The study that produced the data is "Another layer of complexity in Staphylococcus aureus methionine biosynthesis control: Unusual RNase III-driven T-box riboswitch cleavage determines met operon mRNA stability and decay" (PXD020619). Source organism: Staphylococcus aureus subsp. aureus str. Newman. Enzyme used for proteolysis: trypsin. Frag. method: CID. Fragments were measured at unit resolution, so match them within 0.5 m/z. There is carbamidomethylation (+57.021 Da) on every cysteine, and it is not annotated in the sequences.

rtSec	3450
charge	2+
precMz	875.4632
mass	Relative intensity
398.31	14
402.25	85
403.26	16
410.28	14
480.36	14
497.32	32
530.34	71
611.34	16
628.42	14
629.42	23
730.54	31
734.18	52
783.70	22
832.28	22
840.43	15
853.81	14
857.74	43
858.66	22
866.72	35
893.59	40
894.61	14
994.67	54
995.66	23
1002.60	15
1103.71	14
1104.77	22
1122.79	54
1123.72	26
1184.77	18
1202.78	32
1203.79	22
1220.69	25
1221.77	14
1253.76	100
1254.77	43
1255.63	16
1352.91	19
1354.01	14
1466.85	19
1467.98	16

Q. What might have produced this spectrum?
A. SPVNVMQTYTVKPGTK
ID confidence: very strong

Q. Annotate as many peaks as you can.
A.
b(4): 398.31
y(4): 402.25
y(4) M+1: 403.26
b(5)-NH3: 480.36
b(5): 497.32
y(5): 530.34
b(6)-NH3: 611.34
b(6): 628.42
y(6): 629.42
y(7): 730.54
y(13)++: 734.18
y(14)++: 783.70
y(15)++: 832.28
b(8)-NH3: 840.43
parent-H2O++: 866.72
y(8): 893.59
y(8) M+1: 894.61
y(9): 994.67
y(9) M+1: 995.66
b(9)-H2O: 1002.60
y(10): 1122.79
y(10) M+1: 1123.72
b(11): 1220.69
b(11) M+1: 1221.77
y(11): 1253.76
y(11) M+1: 1254.77
y(12): 1352.91
y(12) M+1: 1354.01
y(13): 1466.85
y(13) M+1: 1467.98

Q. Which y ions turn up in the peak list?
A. y4, y5, y6, y7, y8, y9, y10, y11, y12, y13, y14 and y15.

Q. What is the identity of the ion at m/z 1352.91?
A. Assignment for m/z 1352.91: y(12), i.e. the last 12 residues (VMQTYTVKPGTK), charge 1+.

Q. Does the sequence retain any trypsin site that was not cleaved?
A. No, none.

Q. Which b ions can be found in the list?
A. b4, b5, b6 and b11.